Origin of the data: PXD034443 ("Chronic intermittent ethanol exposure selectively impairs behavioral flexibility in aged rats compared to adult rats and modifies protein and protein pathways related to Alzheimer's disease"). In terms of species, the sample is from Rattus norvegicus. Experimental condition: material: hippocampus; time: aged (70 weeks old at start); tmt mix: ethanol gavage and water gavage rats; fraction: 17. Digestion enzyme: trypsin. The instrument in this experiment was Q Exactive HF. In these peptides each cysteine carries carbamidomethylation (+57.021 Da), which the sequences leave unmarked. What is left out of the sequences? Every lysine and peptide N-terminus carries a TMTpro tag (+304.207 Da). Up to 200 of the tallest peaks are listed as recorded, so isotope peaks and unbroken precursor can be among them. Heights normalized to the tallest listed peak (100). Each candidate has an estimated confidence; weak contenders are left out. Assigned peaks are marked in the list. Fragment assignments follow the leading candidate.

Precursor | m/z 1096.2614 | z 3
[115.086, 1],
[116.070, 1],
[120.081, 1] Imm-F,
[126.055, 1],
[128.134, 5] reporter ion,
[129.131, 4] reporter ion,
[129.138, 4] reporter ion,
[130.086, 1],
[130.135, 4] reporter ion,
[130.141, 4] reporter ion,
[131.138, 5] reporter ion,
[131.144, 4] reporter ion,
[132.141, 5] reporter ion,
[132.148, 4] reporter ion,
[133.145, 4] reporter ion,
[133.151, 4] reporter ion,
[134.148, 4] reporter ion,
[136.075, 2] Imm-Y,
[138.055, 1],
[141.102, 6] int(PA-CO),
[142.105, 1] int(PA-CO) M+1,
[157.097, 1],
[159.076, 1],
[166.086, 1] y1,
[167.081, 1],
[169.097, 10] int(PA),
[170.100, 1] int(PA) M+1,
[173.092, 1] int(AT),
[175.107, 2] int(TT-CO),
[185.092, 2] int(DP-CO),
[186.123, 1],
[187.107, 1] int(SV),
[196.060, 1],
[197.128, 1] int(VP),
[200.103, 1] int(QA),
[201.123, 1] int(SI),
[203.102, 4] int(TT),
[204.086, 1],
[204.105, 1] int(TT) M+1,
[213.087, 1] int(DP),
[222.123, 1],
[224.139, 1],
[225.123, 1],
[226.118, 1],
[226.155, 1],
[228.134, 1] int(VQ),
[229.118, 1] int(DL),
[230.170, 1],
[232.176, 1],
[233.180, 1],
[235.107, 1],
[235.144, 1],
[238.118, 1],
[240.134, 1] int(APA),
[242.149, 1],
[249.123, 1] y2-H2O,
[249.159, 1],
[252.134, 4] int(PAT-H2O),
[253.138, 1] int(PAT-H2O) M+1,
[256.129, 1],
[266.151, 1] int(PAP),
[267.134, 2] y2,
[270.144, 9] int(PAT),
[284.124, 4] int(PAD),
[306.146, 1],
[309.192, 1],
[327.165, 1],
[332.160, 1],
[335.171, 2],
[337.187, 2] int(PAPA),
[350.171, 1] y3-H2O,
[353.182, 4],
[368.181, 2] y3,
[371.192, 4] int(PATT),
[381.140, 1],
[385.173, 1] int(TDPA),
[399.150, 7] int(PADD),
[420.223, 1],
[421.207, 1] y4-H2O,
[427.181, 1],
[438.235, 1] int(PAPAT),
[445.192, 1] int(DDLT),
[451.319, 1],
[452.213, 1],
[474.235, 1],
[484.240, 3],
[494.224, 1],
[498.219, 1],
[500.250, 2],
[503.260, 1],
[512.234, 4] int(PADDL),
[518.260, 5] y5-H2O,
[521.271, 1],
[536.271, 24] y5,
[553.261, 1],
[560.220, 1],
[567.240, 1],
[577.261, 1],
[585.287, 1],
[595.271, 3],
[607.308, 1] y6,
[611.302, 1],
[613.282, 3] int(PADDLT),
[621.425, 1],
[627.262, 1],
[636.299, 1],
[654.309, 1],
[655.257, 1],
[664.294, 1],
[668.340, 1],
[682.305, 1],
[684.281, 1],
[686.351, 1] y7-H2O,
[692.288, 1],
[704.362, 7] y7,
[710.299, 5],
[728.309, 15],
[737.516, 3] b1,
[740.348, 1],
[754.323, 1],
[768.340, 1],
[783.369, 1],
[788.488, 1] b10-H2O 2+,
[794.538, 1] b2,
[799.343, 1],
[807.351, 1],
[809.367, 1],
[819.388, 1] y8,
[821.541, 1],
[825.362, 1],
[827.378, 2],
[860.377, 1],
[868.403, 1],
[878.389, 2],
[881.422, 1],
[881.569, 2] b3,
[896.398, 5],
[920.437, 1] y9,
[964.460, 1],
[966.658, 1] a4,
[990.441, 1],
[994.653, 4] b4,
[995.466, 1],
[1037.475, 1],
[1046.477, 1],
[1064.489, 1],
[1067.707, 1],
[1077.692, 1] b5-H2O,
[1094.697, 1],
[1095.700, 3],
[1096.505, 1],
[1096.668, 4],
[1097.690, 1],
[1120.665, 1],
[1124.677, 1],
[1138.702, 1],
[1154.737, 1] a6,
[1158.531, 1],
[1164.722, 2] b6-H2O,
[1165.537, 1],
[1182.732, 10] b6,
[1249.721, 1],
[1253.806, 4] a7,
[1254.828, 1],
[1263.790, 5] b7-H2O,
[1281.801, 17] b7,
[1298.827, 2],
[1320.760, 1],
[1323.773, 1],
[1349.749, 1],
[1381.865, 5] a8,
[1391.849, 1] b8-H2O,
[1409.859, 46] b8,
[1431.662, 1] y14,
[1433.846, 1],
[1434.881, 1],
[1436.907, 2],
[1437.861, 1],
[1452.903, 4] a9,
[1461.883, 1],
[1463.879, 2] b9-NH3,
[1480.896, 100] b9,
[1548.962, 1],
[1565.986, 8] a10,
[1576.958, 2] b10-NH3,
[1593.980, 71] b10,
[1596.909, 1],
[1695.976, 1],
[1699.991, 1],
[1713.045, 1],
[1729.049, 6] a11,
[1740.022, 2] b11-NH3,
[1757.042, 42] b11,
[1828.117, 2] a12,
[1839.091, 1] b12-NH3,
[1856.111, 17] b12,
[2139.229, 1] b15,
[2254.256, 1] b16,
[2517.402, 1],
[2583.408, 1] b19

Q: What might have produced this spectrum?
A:
- KGSITSVQAIYVPADDLTDPAPATTF | very high

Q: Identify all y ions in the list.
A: y1, y2, y3, y5, y6, y7, y8, y9 and y14.

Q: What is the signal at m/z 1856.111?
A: Ion: b12. m/z: 1856.111. Corresponds to the first 12 residues (KGSITSVQAIYV), charge 1+.